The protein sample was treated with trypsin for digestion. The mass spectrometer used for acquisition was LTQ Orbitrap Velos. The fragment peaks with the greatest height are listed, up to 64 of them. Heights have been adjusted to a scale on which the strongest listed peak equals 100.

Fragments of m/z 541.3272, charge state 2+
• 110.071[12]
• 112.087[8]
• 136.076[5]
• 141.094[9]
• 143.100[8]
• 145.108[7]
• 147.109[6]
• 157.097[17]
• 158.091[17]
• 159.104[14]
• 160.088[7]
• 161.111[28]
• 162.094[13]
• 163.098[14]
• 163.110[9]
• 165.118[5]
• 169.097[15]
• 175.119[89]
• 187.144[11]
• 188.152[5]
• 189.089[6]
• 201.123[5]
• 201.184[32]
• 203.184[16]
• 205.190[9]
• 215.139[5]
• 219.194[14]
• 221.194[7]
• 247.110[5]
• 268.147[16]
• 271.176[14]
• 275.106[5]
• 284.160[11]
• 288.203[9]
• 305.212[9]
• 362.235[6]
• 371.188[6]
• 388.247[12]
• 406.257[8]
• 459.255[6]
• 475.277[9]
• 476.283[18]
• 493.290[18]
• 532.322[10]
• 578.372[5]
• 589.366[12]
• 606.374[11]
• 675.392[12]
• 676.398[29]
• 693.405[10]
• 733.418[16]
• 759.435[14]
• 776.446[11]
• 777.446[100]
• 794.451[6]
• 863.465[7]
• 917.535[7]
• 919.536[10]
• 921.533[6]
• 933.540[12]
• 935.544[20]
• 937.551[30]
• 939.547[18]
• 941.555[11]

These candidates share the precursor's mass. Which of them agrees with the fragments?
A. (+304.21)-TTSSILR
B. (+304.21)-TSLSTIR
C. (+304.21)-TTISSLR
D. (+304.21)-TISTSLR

B fits best. Ion matches (b and y): 5 for A, 10 for B, 5 for C and 7 for D.

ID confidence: confident
Peak annotations:
- y1, 175.119
- y6, 676.398
- y4, 476.283
- b2, 493.290
- y1-NH3, 158.091
- y2-NH3, 271.176
- b4-H2O, 675.392
- y5, 589.366
- b5-H2O, 776.446
- b3, 606.374
- b4, 693.405
- prec-H2O²⁺, 532.322
- y2, 288.203
- cleaved tag, 305.212
- b2-H2O, 475.277
- Imm-R-NH3, 112.087
- b1, 406.257
- y4-NH3, 459.255
- b5, 794.451
- a3, 578.372